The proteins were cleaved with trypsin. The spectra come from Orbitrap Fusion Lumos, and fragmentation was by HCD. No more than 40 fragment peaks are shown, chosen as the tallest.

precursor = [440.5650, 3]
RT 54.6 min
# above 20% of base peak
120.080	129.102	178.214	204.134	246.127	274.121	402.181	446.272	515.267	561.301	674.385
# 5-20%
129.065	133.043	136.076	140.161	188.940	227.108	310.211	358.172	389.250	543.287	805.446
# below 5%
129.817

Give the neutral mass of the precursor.
The neutral mass is 1318.673 Da, from (m/z − 1.00728) × 3.

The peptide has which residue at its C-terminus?
K = lysine.

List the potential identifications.
C[+57.0215]LQIMLDK[+114.0429]GK
ID confidence: high
Not ruled out: -

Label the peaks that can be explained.
129.102: y1-H2O
133.043: a1
204.134: y2
246.127: a2
274.121: b2
358.172: internal DK[+114.0429]
402.181: b3
446.272: y3
515.267: b4
543.287: y4-H2O
561.301: y4
674.385: y5